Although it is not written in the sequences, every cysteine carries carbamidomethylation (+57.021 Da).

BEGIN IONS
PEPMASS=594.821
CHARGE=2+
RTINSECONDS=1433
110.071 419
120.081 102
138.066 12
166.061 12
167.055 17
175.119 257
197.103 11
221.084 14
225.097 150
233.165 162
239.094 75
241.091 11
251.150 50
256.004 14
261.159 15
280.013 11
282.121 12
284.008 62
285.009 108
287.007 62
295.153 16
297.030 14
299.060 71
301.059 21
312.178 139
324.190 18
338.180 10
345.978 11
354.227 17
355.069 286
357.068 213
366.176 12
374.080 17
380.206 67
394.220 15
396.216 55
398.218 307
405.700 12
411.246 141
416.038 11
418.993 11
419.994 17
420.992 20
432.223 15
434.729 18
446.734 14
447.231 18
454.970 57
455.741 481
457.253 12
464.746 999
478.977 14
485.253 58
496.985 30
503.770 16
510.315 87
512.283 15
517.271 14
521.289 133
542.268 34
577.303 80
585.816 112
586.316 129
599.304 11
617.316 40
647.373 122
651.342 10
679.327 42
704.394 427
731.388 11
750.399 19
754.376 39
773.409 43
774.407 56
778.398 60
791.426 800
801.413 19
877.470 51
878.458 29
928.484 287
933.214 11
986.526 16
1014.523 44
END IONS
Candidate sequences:
1. FLHSGHVVHR, near certain
Formula: C54H81N19O12
Explained intensity: 79%
Backbone bonds with an ion: 9 of 9
From protein: Mitogen-activated protein kinase 15 (MAPK15, Q8TD08)
Protein positions: 127-136
Precursor neutral mass: 1187.627 Da
Matched peaks: {"110.071": "Imm-H", "120.081": "Imm-F", "175.119": "y1", "197.103": "int(HS-CO)", "225.097": "int(HS)", "233.165": "a2", "251.150": "int(LH)", "261.159": "b2", "282.121": "int(HSG)", "295.153": "y2-NH3", "312.178": "y2", "324.190": "y5++", "338.180": "int(LHS)", "380.206": "b3-H2O", "394.220": "y3-NH3", "396.216": "y7++", "398.218": "b3", "411.246": "y3", "455.741": "y8-H2O++", "457.253": "a4", "464.746": "y8++", "485.253": "b4", "510.315": "y4", "512.283": "y9-H2O++", "521.289": "y9++", "542.268": "b5", "585.816": "p-H2O++", "586.316": "p-H2O++ isotope", "647.373": "y5", "679.327": "b6", "704.394": "y6", "750.399": "a7", "773.409": "y7-H2O", "774.407": "y7-NH3", "778.398": "b7", "791.426": "y7", "877.470": "b8", "928.484": "y8", "986.526": "a9", "1014.523": "b9"}

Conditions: The sample material stems from Homo sapiens. The digestion used trypsin. These are HCD spectra.